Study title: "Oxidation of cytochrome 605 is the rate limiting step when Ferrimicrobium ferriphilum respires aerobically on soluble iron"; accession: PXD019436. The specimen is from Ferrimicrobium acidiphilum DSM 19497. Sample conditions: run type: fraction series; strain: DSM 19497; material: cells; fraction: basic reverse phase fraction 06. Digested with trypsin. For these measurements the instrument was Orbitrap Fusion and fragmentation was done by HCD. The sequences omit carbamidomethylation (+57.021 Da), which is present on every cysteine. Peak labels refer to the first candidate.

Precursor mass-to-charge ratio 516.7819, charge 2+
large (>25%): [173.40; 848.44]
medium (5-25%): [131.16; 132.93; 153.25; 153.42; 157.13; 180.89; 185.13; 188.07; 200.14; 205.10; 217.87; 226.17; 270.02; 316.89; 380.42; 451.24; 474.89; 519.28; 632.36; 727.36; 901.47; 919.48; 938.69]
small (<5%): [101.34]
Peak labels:
| m/z | ion |
|---|---|
| 157.13 | a2 |
| 185.13 | b2 |
| 451.24 | y9-H2O++ |
| 519.28 | y5 |
| 632.36 | y6 |
| 848.44 | y8 |
| 901.47 | y9-H2O |
| 919.48 | y9 |
Suggested sequence: LATDLGSLDK (prob. 90%)
PTMs: none
Error: -0.6 ppm
Intensity explained: 40%
Cleavages seen: 4 of 9
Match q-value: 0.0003
Precursor neutral mass: 1031.549 Da
Residues the ladder does not order: T3-D4, G6-K10